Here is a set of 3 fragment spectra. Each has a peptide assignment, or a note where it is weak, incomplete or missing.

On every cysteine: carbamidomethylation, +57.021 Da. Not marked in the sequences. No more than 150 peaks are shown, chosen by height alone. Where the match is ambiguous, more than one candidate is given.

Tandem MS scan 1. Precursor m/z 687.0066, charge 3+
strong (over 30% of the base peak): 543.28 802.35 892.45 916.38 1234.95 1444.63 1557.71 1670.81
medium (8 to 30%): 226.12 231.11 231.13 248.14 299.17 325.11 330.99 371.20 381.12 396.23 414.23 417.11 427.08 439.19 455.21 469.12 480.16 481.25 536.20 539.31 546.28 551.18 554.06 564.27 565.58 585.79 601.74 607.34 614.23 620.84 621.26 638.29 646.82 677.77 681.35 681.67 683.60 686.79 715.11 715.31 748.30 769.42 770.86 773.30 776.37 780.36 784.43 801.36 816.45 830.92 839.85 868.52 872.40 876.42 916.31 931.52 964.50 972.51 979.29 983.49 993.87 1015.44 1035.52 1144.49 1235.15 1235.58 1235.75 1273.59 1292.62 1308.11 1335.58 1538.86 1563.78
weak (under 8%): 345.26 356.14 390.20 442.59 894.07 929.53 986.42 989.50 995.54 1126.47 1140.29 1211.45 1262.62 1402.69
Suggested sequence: QFIILGDKEVDYDSNFR, 0.99
Precursor error: -3.8 ppm
Bonds covered: 9 of 16
Source protein: Dynein, axonemal, heavy chain 10 (Dnah10, D3YYQ8)
Order not fixed by the main ion series: Q1-F2, G6-K8, D13-R17
Peak labels: 248.14 (a2), 371.20 (b3-H2O), 414.23 (LGDK internal), 620.84 (b11-H2O++), 621.26 (y5-NH3), 638.29 (y5), 769.42 (b7-H2O), 770.86 (y13-NH3++), 801.36 (y6), 892.45 (y15++), 916.38 (y7), 1015.44 (y8), 1126.47 (y9-H2O), 1144.49 (y9), 1444.63 (y12), 1557.71 (y13), 1670.81 (y14)

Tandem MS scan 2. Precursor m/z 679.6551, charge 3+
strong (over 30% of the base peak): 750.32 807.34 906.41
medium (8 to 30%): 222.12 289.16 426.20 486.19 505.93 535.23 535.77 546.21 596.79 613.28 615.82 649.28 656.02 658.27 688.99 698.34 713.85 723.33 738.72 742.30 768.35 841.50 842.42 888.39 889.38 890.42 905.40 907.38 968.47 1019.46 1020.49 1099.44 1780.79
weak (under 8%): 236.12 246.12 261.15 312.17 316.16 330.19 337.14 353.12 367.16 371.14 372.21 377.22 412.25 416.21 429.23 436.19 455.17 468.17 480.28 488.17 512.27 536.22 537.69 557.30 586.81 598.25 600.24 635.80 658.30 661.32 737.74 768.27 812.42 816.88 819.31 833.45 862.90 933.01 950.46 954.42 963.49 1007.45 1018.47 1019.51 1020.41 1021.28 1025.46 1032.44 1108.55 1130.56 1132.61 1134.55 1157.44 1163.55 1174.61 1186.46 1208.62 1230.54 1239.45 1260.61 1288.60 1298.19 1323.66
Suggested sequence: YLQQPDCLLVGTNMDNR, 0.99
Precursor error: -1.0 ppm
Bonds covered: 9 of 16
Source protein: Glycerol-3-phosphate phosphatase (Pgp, Q8CHP8)
Order not fixed by the main ion series: Y1-Q3, Q4-C7, M14-D15, N16-R17
Peak labels: 289.16 (y2), 377.22 (a3), 535.23 (y4), 649.28 (y5), 750.32 (y6), 807.34 (y7), 816.88 (y14++), 888.39 (y8-H2O), 889.38 (y8-NH3), 905.40 (b7), 906.41 (y8), 1018.47 (b8), 1019.51 (y9)

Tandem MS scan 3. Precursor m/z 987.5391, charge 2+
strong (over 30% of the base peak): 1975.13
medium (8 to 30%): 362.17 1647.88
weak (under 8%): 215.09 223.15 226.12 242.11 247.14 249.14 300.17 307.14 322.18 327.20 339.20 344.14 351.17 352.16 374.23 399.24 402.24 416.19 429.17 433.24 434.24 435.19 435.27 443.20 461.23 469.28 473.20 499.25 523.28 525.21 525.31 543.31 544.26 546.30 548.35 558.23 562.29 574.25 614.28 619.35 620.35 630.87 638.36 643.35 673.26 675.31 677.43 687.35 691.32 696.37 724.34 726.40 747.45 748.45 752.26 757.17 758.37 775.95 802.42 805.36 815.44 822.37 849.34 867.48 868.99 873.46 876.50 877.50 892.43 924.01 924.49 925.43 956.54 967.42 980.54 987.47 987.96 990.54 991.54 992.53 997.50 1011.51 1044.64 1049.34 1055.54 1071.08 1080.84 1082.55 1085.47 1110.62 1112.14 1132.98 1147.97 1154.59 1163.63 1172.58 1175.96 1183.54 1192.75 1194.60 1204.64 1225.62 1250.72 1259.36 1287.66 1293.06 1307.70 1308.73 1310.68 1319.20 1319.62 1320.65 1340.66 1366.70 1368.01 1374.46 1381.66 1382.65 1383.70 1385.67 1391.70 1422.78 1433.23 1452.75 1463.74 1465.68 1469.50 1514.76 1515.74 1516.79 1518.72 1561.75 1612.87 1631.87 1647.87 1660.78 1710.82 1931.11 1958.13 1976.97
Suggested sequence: NLVPQINLASSFFPTTPK, 0.60; anything else, 0.40
Peak labels: 327.20 (b3), 525.31 (y5-H2O), 543.31 (y5), 815.44 (y15-H2O++), 924.49 (y8), 1011.51 (y9), 1082.55 (y10), 1647.88 (y15)

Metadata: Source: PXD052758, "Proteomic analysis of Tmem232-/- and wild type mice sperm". Biological source: Mus musculus. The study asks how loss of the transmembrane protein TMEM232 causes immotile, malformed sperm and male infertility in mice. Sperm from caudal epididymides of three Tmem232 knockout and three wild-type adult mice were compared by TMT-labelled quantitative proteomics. The protease here was trypsin. Instrument used: timsTOF Pro. Peaks come from MaxQuant's processed lists, in which most multiply charged fragments are given as 1+.